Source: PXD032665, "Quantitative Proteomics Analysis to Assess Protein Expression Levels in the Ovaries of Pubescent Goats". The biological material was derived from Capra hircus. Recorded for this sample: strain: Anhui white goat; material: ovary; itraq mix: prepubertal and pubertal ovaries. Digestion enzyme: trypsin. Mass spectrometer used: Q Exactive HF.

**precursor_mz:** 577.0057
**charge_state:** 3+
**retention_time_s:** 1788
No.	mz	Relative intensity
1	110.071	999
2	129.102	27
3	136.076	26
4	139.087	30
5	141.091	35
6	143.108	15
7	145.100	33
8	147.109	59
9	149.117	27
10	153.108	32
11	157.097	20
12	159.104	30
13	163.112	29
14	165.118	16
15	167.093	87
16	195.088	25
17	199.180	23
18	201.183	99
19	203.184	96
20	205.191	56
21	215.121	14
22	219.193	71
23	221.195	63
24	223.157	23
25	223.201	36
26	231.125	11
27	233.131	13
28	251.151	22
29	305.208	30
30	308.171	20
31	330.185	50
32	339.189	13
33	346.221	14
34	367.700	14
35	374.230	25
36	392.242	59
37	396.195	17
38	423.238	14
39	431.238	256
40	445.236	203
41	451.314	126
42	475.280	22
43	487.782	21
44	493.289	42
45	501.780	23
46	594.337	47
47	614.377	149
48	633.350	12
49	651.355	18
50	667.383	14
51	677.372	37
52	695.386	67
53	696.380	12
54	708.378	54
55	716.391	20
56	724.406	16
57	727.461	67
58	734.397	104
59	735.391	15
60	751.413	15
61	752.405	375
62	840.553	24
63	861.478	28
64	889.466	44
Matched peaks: imm H at 110.071, b5 at 752.405, b6++ at 445.236, y2 at 614.377, y1 at 451.314, b5-H2O at 734.397, int GH-CO at 167.093, b4 at 695.386, y3 at 727.461, b1 at 392.242, b3 at 594.337, b6 at 889.466, b2 at 493.289, b4-H2O at 677.372, imm Y at 136.076, int GH at 195.088, y4 at 840.553, b7++ at 501.780, b2-H2O at 475.280, int HL at 251.151, int GHL at 308.171, a5 at 724.406
Proposed peptide: (+304.21)-STTTGHLIYK(+304.21) - 99%
Mods: an iTRAQ 8-plex tag on the N-terminus and an iTRAQ 8-plex tag on K10; Elemental formula: C64[13C]14H129N19[15N]2O22; Theoretical neutral mass: 1728.0031 Da; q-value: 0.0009; Neutral mass: 1727.995 Da; Order not shown by the fragments: none